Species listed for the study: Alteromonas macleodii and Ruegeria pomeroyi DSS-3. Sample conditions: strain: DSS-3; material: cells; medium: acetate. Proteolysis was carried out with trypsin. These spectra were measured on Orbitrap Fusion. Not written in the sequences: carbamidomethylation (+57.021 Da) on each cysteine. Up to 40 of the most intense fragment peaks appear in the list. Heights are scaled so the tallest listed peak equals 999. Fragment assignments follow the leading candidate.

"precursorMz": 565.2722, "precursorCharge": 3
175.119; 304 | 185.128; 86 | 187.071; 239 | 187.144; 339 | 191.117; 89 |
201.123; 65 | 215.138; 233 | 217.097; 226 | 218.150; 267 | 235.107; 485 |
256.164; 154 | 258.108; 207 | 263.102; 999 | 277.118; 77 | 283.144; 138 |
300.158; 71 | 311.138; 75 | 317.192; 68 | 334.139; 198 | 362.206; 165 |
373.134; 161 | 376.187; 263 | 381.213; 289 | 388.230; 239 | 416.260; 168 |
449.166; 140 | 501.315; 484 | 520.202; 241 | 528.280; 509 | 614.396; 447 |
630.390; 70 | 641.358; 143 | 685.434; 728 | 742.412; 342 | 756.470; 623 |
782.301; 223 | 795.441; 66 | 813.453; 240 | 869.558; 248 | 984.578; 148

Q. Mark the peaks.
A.
ion	m/z
y2 +AK	218.150
y3 +Y	381.213
y4 +F	528.280
y5 +I	641.358
y6 +T	742.412
y7 +A	813.453
b2 +FD	263.102
b3 +A	334.139
b5 +GE	520.202
b7 +FD	782.301
y2-NH3	201.123
y7-H2O	795.441
a2	235.107
int AGE	258.108
int TIF	362.206
int DAGE	373.134
int GEFD	449.166

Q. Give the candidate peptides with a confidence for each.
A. FDAGEFDVATIFYAK
Confidence: very strong, 99%

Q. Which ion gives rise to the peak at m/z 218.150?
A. The signal at m/z 218.150 is annotated y2: the last 2 residues (AK), charge 1+.

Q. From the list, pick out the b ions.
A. b2, b3, b5 and b7.

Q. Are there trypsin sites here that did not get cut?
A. Missed sites: 0.